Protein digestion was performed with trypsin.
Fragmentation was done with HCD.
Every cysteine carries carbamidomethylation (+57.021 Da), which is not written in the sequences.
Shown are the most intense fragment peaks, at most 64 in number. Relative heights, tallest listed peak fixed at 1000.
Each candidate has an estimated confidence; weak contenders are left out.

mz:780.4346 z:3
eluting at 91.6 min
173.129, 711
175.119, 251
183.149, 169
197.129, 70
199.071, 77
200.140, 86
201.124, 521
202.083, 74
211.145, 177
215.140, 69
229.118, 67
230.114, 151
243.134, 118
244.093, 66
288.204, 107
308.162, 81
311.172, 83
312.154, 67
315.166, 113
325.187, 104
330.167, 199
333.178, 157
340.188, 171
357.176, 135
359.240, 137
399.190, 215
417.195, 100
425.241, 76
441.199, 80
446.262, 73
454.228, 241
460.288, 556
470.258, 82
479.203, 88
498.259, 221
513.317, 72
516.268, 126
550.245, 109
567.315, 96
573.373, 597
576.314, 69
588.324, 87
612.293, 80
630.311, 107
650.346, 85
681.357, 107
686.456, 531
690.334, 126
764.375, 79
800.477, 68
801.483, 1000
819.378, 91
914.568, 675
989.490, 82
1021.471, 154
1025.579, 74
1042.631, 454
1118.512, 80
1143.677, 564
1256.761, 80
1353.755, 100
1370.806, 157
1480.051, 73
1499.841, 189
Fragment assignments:
ion	m/z
y1	175.119
y2	288.204
y3	359.240
y4	460.288
y5	573.373
y6	686.456
y7	801.483
y8	914.568
y9	1042.631
y10	1143.677
y11	1256.761
y12	1370.806
y13	1499.841
b2	201.124
b3	330.167
b4	417.195
b5	516.268
b6	630.311
b3-H2O	312.154
b4-H2O	399.190
b5-H2O	498.259
b6-H2O	612.293
a2	173.129
PL-CO internal	183.149
LT-H2O internal	197.129
PL internal	211.145
LT internal	215.140
LD internal	229.118
TQ internal	230.114
LE internal	243.134
EN internal	244.093
VNP internal	311.172
NPL internal	325.187
PLE internal	340.188
LEN internal	357.176
NPLE internal	454.228
LENL internal	470.258
PLENL internal	567.315
Shortlist:
#1 SLESVNPLENLTQLDILTAIR - very high, 99%
Mods: none; Molecular formula: C102H175N27O35; Error: +3.2 ppm; Neutral mass: 2338.282 Da; Residues whose order the peaks leave open: S1-L2, P7-L8